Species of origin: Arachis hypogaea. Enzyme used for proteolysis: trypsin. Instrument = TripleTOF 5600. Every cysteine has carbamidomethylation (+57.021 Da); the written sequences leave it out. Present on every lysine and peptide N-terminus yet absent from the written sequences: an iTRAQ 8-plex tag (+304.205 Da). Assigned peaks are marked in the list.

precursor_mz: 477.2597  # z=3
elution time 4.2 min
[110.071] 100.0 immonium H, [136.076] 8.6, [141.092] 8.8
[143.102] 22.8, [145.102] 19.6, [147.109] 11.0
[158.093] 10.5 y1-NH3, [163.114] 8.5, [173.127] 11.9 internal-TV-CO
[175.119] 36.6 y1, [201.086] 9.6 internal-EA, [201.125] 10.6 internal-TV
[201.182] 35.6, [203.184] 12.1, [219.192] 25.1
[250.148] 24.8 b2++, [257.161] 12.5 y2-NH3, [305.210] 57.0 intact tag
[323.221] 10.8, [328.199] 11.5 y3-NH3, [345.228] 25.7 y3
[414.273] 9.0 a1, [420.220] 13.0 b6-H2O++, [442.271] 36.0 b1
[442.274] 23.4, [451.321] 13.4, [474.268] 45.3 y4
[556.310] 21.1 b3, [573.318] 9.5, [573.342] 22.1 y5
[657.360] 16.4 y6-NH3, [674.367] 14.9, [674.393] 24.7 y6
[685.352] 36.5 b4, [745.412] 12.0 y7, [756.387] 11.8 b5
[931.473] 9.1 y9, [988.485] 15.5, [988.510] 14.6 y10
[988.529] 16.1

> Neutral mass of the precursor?
Multiplying (m/z − 1.00728) by 3 gives a neutral mass of 1428.757 Da.

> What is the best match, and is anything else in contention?
HGGEATVEAVR (prob. 0.99)

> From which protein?
Nucleolar complex protein 3 homolog (Ahy_A08g040844, A0A445C0S8), residues 352 to 362.

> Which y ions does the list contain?
y1, y3, y4, y5, y6, y7, y9 and y10.

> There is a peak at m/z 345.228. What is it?
The ion y3 gives the peak at m/z 345.228; it corresponds to the last 3 residues (AVR), charge 1+.